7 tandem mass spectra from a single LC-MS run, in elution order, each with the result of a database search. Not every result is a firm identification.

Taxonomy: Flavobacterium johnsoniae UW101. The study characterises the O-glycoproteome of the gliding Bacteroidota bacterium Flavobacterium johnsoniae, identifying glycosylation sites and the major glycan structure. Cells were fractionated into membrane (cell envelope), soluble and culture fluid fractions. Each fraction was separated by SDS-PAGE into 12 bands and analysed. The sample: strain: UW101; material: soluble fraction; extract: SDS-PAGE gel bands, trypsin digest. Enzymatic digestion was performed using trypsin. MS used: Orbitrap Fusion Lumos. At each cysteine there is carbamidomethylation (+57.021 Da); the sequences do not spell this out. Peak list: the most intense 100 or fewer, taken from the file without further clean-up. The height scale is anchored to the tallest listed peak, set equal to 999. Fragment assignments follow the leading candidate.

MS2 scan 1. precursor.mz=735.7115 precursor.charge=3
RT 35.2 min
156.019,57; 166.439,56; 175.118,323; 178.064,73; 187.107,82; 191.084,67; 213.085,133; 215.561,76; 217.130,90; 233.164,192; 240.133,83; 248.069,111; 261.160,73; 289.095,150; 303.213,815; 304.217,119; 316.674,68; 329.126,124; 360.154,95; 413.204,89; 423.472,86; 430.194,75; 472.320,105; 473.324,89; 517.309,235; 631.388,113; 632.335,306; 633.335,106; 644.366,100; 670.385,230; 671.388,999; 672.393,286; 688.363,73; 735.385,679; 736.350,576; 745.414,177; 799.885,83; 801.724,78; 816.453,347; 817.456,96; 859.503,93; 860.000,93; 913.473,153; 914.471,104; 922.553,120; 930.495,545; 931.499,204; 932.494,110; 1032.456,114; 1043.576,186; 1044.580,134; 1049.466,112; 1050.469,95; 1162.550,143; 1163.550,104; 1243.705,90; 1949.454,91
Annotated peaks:
175.118	y1
303.213	y2
517.309	y4
632.335	y5
316.674	y5^2+
745.414	y6
816.453	y7
930.495	y8
1043.576	y9
1243.705	y11
187.107	b2
1049.466	b9
1162.550	b10
913.473	y8-NH3
329.126	b3-H2O
213.085	internal PD
248.069	internal SC
289.095	internal CQ
360.154	internal PDF
304.217	y2 M+1
633.335	y5 M+1
817.456	y7 M+1
914.471	y8-NH3 M+1
931.499	y8 M+1
1044.580	y9 M+1
1050.469	b9 M+1
1163.550	b10 M+1
First choice: VSCQKPDFSLLNALDVDKR 0.99
Chemical formula: C95H157N27O31S | Share of listed intensity explained: 51% | Organism: Flavobacterium johnsoniae | Order taken from the database: V1-S2, C3-F8, V16-D17

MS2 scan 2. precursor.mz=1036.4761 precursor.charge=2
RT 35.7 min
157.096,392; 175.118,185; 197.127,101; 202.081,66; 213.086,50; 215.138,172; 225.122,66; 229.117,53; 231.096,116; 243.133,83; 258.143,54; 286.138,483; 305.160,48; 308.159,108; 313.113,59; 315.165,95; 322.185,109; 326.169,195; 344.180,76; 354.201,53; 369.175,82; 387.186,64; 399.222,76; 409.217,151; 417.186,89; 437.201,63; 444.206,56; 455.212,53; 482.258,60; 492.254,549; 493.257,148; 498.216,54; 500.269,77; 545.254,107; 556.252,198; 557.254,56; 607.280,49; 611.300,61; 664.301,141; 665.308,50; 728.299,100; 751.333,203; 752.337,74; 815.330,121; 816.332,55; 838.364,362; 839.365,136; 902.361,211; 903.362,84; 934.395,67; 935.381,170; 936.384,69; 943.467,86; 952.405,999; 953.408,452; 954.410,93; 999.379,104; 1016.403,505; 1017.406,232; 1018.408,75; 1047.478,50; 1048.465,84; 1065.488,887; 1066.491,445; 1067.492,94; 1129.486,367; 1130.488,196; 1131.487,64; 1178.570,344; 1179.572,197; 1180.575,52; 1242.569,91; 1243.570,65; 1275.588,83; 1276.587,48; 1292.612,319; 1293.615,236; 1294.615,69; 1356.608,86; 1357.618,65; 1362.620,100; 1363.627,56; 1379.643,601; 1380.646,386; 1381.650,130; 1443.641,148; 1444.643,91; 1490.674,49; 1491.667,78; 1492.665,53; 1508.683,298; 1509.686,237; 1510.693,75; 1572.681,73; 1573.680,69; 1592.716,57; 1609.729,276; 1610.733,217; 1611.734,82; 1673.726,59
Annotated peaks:
175.118	y1
322.185	y2
409.217	y3
556.252	y4
728.299	y6
815.330	y7
902.361	y8
1016.403	y9
1129.486	y10
1242.569	y11
1356.608	y12
1443.641	y13
1572.681	y14
1673.726	y15
157.096	b2
286.138	b3
399.222	b4
500.269	b5
943.467	b9
305.160	y2-NH3
492.254	y4-CH4SO
607.280	y5-CH4SO
664.301	y6-CH4SO
751.333	y7-CH4SO
838.364	y8-CH4SO
952.405	y9-CH4SO
999.379	y9-NH3
1065.488	y10-CH4SO
1178.570	y11-CH4SO
1292.612	y12-CH4SO
1379.643	y13-CH4SO
1508.683	y14-CH4SO
1609.729	y15-CH4SO
482.258	b5-H2O
611.300	b6-H2O
258.143	a3
315.165	internal SNL
326.169	internal ELT-H2O
344.180	internal ELT
444.206	internal ESNL
493.257	y4-CH4SO M+1
557.254	y4 M+1
665.308	y6-CH4SO M+1
752.337	y7-CH4SO M+1
816.332	y7 M+1
839.365	y8-CH4SO M+1
903.362	y8 M+1
953.408	y9-CH4SO M+1
954.410	y9-CH4SO M+2
1017.406	y9 M+1
1018.408	y9 M+2
1066.491	y10-CH4SO M+1
1067.492	y10-CH4SO M+2
1130.488	y10 M+1
1131.487	y10 M+2
1179.572	y11-CH4SO M+1
1180.575	y11-CH4SO M+2
1243.570	y11 M+1
1293.615	y12-CH4SO M+1
1294.615	y12-CH4SO M+2
1357.618	y12 M+1
1380.646	y13-CH4SO M+1
1381.650	y13-CH4SO M+2
1444.643	y13 M+1
1509.686	y14-CH4SO M+1
1510.693	y14-CH4SO M+2
1573.680	y14 M+1
1610.733	y15-CH4SO M+1
1611.734	y15-CH4SO M+2
First choice: GVELTESNLINSSGDM(ox)SFR 0.99
Chemical formula: C85H138N24O34S | Share of listed intensity explained: 85% | Organism: Flavobacterium johnsoniae | Order taken from the database: G1-V2, G14-D15

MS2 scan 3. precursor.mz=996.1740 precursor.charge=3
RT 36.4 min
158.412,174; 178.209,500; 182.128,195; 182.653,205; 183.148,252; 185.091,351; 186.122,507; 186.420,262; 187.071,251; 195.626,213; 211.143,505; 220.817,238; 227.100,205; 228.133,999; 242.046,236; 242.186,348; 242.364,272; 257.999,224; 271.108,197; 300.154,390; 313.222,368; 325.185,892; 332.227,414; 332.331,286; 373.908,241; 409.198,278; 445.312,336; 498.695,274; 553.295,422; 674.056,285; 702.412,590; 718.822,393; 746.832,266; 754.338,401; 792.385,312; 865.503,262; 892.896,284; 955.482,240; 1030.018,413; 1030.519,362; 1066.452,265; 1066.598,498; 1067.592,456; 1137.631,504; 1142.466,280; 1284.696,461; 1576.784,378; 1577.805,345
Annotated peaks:
332.227	y3
445.312	y4
702.412	y6
1066.598	y9
1137.631	y10
1284.696	y11
242.186	b2
313.222	b3
865.503	b8
300.154	internal ELG
325.185	internal PLN
553.295	internal PLNLD
1067.592	y9 M+1
First choice: LKAPLNLDPAM(ox)TEYEFANHIQELGKK 0.90
Chemical formula: C134H212N34O41S | Share of listed intensity explained: 35% | Organism: Flavobacterium johnsoniae | Order taken from the database: L1-K2, P4-D8, P9-E15, N18-I20, Q21-E22, G24-K26

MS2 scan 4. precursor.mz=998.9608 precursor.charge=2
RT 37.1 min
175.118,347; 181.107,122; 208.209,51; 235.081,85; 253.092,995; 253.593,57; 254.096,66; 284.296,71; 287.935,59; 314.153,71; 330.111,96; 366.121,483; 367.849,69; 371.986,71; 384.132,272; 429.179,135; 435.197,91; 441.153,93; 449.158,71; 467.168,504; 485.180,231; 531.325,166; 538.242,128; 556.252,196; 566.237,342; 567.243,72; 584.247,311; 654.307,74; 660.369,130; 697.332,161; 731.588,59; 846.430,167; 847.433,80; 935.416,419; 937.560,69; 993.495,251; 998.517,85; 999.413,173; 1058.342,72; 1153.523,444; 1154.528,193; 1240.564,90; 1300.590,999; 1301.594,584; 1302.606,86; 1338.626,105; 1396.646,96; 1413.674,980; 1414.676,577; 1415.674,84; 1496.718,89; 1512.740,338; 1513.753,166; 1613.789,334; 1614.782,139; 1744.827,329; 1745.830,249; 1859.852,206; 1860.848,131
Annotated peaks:
175.118	y1
531.325	y4
660.369	y5
846.430	y7
993.495	y8
1153.523	y9
1300.590	y10
1413.674	y11
1512.740	y12
1613.789	y13
1744.827	y14
1859.852	y15
253.092	b2
384.132	b3
485.180	b4
584.247	b5
697.332	b6
1396.646	y11-NH3
235.081	b2-H2O
366.121	b3-H2O
467.168	b4-H2O
566.237	b5-H2O
556.252	a5
254.096	b2 M+1
567.243	b5-H2O M+1
847.433	y7 M+1
1154.528	y9 M+1
1301.594	y10 M+1
1302.606	y10 M+2
1414.676	y11 M+1
1415.674	y11 M+2
1513.753	y12 M+1
1614.782	y13 M+1
1745.830	y14 M+1
1860.848	y15 M+1
First choice: HDMTVIFCFGEELKDR 0.99
Chemical formula: C87H133N23O27S2 | Share of listed intensity explained: 82% | Organism: Flavobacterium johnsoniae | Order taken from the database: G10-E11, L13-D15

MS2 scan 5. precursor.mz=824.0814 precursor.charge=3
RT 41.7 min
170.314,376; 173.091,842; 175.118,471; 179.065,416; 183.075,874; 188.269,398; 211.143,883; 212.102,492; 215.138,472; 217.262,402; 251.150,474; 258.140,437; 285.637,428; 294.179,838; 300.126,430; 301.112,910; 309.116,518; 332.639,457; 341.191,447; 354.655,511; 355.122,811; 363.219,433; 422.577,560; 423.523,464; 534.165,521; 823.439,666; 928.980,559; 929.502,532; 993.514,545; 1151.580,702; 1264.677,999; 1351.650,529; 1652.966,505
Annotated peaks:
294.179	y2
993.514	y9
1151.580	y11
928.980	y17^2+
183.075	b2-H2O
355.122	b4-H2O
173.091	a2
258.140	internal ASV
301.112	internal GDQ
First choice: EAGDQILNVEHLSASVDGEVLFK 0.60; alternatively none of these 0.40

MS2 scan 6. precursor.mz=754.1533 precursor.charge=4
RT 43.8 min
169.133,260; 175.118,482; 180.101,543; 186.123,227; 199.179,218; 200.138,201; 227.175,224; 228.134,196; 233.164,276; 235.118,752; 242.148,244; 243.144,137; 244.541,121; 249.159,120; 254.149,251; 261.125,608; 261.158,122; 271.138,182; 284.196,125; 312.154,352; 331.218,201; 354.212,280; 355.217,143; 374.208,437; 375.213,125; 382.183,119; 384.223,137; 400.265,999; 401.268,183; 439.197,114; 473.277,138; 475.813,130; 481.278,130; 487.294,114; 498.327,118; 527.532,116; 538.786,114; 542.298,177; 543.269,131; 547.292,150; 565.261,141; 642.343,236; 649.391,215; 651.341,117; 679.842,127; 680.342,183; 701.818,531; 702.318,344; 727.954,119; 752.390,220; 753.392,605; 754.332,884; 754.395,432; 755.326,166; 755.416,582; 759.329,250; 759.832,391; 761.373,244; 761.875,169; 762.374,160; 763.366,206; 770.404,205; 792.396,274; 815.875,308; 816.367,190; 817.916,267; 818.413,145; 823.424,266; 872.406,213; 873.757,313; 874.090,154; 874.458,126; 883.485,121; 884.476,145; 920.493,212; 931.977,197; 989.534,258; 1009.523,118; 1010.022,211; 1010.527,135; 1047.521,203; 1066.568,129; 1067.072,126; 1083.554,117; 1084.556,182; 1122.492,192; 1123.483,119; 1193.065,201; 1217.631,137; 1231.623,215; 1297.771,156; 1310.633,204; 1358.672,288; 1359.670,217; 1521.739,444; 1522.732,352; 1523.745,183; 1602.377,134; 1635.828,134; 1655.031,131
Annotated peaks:
175.118	y1
400.265	y3
792.396	y6
920.493	y7
1083.554	y8
1358.672	y11
679.842	y11^2+
1521.739	y12
761.373	y12^2+
817.916	y13^2+
874.458	y14^2+
1009.523	y17^2+
242.148	b2
770.404	b7
883.485	b8
752.390	b7-H2O
271.138	internal GVN
284.196	internal LGI
384.223	internal LGVN
439.197	internal YGAF
401.268	y3 M+1
680.342	y11^2+ M+1
761.875	y12^2+ M+1
762.374	y12^2+ M+2
818.413	y13^2+ M+1
1010.022	y17^2+ M+1
1010.527	y17^2+ M+2
1359.670	y11 M+1
1522.732	y12 M+1
1523.745	y12 M+2
First choice: LQQETLGILGVNLIYGAFYKYNDPKR 0.99
Chemical formula: C140H217N35O39 | Share of listed intensity explained: 29% | Organism: Flavobacterium johnsoniae | Order taken from the database: L1-Q2, Q3-G7, G10-N12, G16-F18, Y21-D23, P24-K25

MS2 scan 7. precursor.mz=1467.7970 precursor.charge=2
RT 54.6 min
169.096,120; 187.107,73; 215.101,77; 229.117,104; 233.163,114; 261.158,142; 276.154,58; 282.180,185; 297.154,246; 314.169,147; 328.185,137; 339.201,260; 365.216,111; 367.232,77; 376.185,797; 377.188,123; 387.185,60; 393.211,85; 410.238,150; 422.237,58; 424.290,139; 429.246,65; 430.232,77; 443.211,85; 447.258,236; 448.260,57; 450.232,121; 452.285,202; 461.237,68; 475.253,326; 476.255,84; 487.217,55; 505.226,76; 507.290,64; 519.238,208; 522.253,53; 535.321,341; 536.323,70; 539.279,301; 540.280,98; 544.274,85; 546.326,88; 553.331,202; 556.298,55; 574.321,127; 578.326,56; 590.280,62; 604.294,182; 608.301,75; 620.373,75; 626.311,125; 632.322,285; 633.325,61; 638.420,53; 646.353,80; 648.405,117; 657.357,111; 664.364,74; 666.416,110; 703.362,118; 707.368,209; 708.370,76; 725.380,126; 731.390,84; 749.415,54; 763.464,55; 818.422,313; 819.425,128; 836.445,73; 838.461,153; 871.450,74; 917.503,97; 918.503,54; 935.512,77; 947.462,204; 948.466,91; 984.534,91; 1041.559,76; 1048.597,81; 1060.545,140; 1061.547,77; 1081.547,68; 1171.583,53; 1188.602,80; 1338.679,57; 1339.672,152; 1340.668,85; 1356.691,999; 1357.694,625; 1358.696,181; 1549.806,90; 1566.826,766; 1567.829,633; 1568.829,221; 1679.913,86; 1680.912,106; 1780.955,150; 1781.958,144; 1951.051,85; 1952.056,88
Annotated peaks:
276.154	y2
519.238	y4
632.322	y5
731.390	y6
818.422	y7
947.462	y8
1060.545	y9
1188.602	y10
1356.691	y12
1566.826	y14
1679.913	y15
1780.955	y16
1951.051	y18
261.158	b2
376.185	b3
475.253	b4
574.321	b5
703.362	b6
871.450	b8
984.534	b9
1041.559	b10
387.185	y3-H2O
1171.583	y10-NH3
1338.679	y12-H2O
1339.672	y12-NH3
1549.806	y14-NH3
233.163	a2
447.258	a4
546.326	a5
169.096	internal PA
187.107	internal SV
215.101	internal DV
229.117	internal LD
282.180	internal PAL
297.154	internal PAQ
314.169	internal DVV
328.185	internal LDV
339.201	internal PALG
410.238	internal IPAQ
443.211	internal DVVE
452.285	internal PALGI
507.290	internal PIPAQ
539.279	internal PAQIE
553.331	internal PALGIT
620.373	internal PIPAQI
626.311	internal PAQIES
377.188	b3 M+1
448.260	a4 M+1
476.255	b4 M+1
540.280	internal PAQIE M+1
633.325	y5 M+1
819.425	y7 M+1
948.466	y8 M+1
1061.547	y9 M+1
1340.668	y12-NH3 M+1
1357.694	y12 M+1
1358.696	y12 M+2
1567.829	y14 M+1
1568.829	y14 M+2
1680.912	y15 M+1
1781.958	y16 M+1
1952.056	y18 M+1
First choice: FLDVVEPALGITLPIPAQIESVINEEK 0.99
Chemical formula: C135H220N30O42 | Share of listed intensity explained: 76% | Organism: Flavobacterium johnsoniae | Order taken from the database: F1-L2, P7-A8, P14-I15, P16-A17, N24-E25, E26-K27